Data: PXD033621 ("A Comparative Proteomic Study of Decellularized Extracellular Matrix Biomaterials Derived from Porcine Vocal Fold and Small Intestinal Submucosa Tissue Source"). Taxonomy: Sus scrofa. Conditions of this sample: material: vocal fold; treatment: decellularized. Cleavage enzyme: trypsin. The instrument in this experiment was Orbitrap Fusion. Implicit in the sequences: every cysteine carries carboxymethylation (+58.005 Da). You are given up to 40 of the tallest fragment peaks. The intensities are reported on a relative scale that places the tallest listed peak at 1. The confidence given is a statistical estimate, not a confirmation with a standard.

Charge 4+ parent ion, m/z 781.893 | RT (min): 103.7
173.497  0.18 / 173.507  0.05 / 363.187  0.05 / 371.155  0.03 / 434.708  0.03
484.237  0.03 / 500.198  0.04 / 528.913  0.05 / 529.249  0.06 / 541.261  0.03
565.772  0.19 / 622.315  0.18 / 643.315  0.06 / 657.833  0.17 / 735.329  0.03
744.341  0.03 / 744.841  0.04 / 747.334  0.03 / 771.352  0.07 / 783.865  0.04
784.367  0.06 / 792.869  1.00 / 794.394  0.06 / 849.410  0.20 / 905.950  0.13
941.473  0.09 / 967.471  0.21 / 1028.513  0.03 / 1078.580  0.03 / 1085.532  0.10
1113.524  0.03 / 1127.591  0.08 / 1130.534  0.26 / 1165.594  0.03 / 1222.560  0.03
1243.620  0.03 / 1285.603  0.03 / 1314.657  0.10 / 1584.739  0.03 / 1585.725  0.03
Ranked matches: {"SPEVGAETPVYLALLPSDAEGPHGQFVTDK": "strong, 85%"}
Mods: none; Molecular formula: C140H214N34O47; Bonds covered: 13 of 29; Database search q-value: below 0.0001; Measured neutral mass: 3123.543 Da; Residues the ladder does not order: S1-A6, E7-T8, P9-V10, S17-D18, A19-E20, P22-V27, T28-K30
Interpreted peaks:
792.869 y15^2
1130.534 b11
967.471 b10
849.410 y16^2
905.950 y17^2
1085.532 y10
1314.657 b13
941.473 y18^2
771.352 b8
784.367 y15-H2O^2 13C
529.249 y15^3 13C
643.315 y12^2
363.187 y3
528.913 y15^3
744.841 y14^2 13C
783.865 y15-H2O^2
500.198 internal PSDAE
1243.620 b12
1028.513 y9
1285.603 y12
1584.739 y15
735.329 y14-H2O^2
744.341 y14^2
371.155 internal PSDA
541.261 b6